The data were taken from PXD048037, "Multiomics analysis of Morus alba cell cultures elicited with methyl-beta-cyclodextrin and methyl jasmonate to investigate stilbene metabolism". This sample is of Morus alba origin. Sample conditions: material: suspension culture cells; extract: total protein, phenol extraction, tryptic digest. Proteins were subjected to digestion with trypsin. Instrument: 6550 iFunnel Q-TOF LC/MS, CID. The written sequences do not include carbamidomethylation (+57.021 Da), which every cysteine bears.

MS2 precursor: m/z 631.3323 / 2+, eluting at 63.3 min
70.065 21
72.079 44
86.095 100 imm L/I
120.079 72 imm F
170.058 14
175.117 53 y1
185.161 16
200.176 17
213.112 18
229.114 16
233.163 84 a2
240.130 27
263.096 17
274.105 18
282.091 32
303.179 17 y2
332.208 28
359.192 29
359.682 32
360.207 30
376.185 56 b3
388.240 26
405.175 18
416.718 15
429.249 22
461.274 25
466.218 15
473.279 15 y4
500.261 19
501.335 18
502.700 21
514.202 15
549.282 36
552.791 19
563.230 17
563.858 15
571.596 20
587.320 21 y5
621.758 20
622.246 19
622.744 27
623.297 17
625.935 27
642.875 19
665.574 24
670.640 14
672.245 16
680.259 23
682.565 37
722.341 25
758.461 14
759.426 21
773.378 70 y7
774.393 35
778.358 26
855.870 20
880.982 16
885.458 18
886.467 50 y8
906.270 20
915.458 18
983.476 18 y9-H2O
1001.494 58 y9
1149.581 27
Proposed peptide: IFDLGENLGQR [99%]
PTMs: none
Molecular formula: C55H88N16O18
Monoisotopic mass: 1260.6463 Da
Backbone bonds with an ion: 7 of 10
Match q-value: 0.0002
Stretches of unproven order: I1-F2, G5-E6, L8-G9